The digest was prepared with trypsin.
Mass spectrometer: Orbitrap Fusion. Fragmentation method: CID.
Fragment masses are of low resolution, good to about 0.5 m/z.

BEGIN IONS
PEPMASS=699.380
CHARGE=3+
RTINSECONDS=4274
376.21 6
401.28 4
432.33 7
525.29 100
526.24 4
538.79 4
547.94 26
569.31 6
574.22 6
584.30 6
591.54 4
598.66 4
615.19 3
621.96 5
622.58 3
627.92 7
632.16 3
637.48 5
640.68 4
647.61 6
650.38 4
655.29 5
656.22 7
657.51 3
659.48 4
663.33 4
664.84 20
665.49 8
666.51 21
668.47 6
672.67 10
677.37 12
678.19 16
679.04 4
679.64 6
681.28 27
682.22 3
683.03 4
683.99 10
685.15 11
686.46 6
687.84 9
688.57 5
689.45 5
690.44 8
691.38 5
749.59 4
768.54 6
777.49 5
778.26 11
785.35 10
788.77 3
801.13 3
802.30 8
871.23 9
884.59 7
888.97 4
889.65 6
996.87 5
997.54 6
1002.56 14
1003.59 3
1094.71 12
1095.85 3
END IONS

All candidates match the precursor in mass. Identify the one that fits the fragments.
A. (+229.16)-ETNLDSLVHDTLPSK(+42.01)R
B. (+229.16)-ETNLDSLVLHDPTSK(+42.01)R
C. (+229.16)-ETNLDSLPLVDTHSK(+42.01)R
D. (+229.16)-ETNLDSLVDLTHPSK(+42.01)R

C. How many b and y ions match? 10 for A, 9 for B, 13 for C and 10 for D.

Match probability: 99%
Ion assignments:
ion	m/z
y4	569.31
y6	785.35
y7	884.59
y8	997.54
y9	1094.71
y9^2	547.94
b6	889.65
b7	1002.56
b7 iso1	1003.59
y9 iso1	1095.85